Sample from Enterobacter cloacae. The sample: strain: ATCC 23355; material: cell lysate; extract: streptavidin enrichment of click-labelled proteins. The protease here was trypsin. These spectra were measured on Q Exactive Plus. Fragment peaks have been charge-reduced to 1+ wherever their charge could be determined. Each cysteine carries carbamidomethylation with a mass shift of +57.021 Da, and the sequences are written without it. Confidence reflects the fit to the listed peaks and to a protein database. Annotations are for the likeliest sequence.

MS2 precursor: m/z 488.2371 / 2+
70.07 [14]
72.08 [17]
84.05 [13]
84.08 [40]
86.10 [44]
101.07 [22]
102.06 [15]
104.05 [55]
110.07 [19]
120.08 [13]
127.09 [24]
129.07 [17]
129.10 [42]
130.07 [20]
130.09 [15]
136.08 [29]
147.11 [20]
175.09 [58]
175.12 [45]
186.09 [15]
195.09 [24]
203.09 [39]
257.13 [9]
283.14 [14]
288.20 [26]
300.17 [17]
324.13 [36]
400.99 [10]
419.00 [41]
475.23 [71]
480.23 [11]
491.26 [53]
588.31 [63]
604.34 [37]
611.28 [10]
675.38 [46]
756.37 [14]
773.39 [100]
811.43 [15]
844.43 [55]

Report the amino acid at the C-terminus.
Residue: arginine (R).

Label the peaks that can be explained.
* 773.39 = y(7)
* 475.23 = y(4)
* 588.31 = y(5)
* 175.09 = a(2)
* 844.43 = y(8)
* 104.05 = immonium M
* 175.12 = y(1)
* 86.10 = immonium L/I
* 203.09 = b(2)
* 101.07 = immonium Q
* 129.07 = int. AG
* 186.09 = int. GQ
* 102.06 = immonium E
* 756.37 = y(7)-NH3
* 84.05 = immonium E-H2O
* 257.13 = int. AGQ

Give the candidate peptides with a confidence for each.
1. MAGQLGNER | high, 99%

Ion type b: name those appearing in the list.
b2.

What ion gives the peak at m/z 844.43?
The ion at m/z 844.43 is y(8), corresponding to the last 8 residues (AGQLGNER), charge 1+.